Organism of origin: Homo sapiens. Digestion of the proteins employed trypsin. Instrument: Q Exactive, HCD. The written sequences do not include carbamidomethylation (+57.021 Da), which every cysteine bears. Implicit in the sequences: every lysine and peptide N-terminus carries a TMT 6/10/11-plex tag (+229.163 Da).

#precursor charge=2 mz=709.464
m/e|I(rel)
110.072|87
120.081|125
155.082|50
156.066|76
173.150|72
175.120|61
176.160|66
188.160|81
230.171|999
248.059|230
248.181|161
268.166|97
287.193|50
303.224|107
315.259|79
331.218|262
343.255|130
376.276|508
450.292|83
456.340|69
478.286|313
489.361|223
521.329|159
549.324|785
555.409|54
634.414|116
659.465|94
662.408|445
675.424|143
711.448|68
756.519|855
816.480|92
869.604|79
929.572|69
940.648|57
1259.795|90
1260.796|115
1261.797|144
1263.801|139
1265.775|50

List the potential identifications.
TFALPGIIK [99%]

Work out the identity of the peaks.
120.081 -> imm. F | 155.082 -> int. PG | 230.171 -> whole tag | 268.166 -> int. LPG | 303.224 -> a1 | 331.218 -> b1 | 376.276 -> y1 | 450.292 -> a2 | 478.286 -> b2 | 489.361 -> y2 | 521.329 -> a3 | 549.324 -> b3 | 634.414 -> a4 | 659.465 -> y4 | 662.408 -> b4 | 756.519 -> y5 | 816.480 -> b6 | 869.604 -> y6 | 929.572 -> b7 | 940.648 -> y7

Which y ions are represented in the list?
y1, y2, y4, y5, y6 and y7.